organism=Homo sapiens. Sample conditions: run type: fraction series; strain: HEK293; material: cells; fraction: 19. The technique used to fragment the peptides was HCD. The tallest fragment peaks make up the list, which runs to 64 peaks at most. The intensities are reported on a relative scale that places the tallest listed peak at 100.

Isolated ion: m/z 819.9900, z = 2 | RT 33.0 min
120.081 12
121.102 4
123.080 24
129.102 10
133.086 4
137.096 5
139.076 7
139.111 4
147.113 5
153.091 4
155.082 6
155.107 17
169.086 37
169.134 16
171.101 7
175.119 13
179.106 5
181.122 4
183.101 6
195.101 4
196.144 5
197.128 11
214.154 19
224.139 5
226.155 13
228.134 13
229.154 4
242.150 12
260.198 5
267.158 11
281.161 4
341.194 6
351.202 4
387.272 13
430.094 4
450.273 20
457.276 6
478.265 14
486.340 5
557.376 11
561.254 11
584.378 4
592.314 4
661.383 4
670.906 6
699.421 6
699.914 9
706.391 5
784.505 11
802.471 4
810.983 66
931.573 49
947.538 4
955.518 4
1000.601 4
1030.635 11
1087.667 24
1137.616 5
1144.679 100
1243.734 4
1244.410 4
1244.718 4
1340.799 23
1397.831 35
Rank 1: QLGPVGGVFNLAVVLR
ID confidence: firm, 99%
Lower-ranked matches: none in contention
Molecular formula: C76H127N21O19
Error: +2.3 ppm
Explained intensity: 63%
Bond coverage: 11 of 15
Protein: Fatty acid synthase (FASN, P49327)
Position in protein: 1961-1976
Observed mass: 1637.965 Da
Assigned peaks: 175.12 y1 | 387.27 y3 | 486.34 y4 | 557.38 y5 | 784.51 y7 | 931.57 y8 | 1030.64 y9 | 1087.67 y10 | 1144.68 y11 | 1340.80 y13 | 670.91 y13^2 | 1397.83 y14 | 699.42 y14^2 | 242.15 b2 | 224.14 b2-H2O | 281.16 b3-H2O | 478.27 b5-NH3 | 592.31 b7-NH3 | 214.15 a2 | 810.98 p-H2O^2 | 155.08 internal GP | 169.13 internal PV-CO | 197.13 internal PV | 228.13 internal NL | 120.08 Imm-F